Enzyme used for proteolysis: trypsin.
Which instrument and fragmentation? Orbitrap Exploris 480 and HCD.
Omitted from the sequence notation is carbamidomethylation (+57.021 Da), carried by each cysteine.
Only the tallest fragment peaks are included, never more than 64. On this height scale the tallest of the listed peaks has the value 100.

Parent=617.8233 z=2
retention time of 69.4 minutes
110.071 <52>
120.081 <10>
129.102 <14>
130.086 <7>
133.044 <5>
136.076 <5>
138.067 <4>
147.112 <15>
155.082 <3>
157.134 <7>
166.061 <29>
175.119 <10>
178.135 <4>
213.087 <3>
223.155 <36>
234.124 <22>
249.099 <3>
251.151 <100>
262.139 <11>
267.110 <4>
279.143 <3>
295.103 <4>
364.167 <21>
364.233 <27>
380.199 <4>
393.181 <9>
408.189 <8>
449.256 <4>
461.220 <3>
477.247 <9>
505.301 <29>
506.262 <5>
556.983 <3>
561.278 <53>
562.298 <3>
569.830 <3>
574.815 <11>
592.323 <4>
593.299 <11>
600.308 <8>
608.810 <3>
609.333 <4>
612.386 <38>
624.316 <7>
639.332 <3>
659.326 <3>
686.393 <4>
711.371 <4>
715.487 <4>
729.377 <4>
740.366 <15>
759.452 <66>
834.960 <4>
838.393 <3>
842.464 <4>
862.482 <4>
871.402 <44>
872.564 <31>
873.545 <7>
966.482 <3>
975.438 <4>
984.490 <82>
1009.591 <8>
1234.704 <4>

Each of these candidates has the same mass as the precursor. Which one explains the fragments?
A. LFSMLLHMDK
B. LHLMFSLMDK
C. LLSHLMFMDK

Candidate B: LHLMFSLMDK.

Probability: 99%
Annotated peaks: 147.112 y1 | 262.139 y2 | 393.181 y3 | 506.262 y4 | 593.299 y5 | 740.366 y6 | 871.402 y7 | 984.490 y8 | 561.278 y9++ | 251.151 b2 | 364.233 b3 | 729.377 b6 | 842.464 b7 | 129.102 y1-H2O | 130.086 y1-NH3 | 966.482 y8-H2O | 711.371 b6-H2O | 223.155 a2 | 608.810 p-H2O++ | 110.071 immonium H | 120.081 immonium F